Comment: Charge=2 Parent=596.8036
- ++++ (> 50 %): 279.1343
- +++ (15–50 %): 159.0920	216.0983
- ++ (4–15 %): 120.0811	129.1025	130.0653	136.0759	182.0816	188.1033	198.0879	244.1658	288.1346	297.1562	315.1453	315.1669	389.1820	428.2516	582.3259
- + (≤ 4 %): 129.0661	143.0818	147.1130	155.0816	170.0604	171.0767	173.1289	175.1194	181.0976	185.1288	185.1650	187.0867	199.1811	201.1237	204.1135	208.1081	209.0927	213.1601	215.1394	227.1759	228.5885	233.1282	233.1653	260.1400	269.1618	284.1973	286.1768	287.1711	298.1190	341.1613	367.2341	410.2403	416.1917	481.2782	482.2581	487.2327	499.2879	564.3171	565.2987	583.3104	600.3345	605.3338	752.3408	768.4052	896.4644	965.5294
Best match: NTVLATWQPY
Match confidence: high, 99%
Molecular formula: C56H81N13O16 | Calculated mass: 1191.5924 Da | Precursor mass error: +0.2 ppm | Neutral mass: 1191.593 Da | Peptide ends: one end was not made by the enzyme | Stretches of unproven order: N1-T2, W7-Q8
Fragment matches: 136.0759 immonium Y; 159.0920 immonium W; 173.1289 internal-TV-28; 182.0816 y(1); 185.1288 internal-LA; 185.1650 internal-VL-28; 188.1033 a(2); 198.0879 b(2)-18; 201.1237 internal-TV; 213.1601 internal-VL; 216.0983 b(2); 260.1400 internal-TW-28; 279.1343 y(2); 284.1973 internal-VLA; 286.1768 internal-LAT; 287.1711 a(3); 288.1346 internal-TW; 297.1562 b(3)-18; 315.1453 internal-WQ; 315.1669 b(3); 389.1820 y(3)-18; 410.2403 b(4)-18; 416.1917 internal-TWQ; 428.2516 b(4); 481.2782 b(5)-18; 482.2581 b(5)-17; 487.2327 internal-ATWQ; 499.2879 b(5); 582.3259 b(6)-18; 583.3104 b(6)-17; 600.3345 b(6); 768.4052 b(7)-18; 896.4644 b(8)-18

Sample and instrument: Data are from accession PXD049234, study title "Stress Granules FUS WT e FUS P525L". The sample under study is from Homo sapiens. The study characterises the protein content of stress granules in a neural human cell model carrying wild-type FUS or the ALS-linked FUS P525L mutant. Stress granules induced by arsenite were immunoprecipitated through GFP-tagged G3BP1, with beads-only controls, in triplicate. Conditions of this sample: material: stress granule immunoprecipitate; genotype: FUS P525L; treatment: anti-GFP pull-down (GFP-G3BP1); stress: sodium arsenite 0.5 mM. Digestion was done with trypsin. Recorded with HCD fragmentation (instrument: Orbitrap Exploris 480).